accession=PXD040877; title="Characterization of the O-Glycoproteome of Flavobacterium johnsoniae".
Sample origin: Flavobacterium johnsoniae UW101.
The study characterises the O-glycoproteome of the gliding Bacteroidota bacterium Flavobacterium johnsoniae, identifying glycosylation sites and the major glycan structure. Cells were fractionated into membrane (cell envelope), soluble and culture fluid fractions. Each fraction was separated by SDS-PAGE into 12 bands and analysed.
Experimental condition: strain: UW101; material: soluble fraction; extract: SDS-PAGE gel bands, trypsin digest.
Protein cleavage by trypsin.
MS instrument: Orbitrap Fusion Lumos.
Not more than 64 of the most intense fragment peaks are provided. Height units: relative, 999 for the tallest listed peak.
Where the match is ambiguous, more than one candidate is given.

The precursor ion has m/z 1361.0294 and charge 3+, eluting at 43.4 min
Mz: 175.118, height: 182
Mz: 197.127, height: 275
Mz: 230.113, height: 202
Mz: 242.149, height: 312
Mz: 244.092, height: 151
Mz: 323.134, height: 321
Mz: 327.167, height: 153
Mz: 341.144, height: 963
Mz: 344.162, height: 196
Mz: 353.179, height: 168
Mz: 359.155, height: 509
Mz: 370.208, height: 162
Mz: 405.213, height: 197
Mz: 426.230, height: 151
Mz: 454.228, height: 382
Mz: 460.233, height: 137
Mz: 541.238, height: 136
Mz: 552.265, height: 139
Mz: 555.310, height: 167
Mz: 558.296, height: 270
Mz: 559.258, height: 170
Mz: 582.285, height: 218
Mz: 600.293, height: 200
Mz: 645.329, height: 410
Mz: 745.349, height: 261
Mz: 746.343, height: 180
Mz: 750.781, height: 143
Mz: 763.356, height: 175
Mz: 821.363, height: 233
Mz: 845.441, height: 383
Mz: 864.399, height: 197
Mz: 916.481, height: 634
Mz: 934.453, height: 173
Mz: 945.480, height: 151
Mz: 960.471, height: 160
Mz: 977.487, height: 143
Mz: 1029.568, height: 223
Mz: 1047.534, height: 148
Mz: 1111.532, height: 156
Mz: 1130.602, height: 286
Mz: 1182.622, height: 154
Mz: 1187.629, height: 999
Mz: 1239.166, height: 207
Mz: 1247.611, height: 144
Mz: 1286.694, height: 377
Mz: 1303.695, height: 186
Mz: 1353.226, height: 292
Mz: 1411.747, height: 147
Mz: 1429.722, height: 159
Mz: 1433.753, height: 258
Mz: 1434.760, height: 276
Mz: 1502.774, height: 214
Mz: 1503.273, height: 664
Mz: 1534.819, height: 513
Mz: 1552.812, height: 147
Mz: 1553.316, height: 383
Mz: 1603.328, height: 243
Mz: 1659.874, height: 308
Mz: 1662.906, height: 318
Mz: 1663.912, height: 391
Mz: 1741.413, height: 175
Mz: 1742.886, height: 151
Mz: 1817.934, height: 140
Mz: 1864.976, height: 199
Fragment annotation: -
Call: unidentified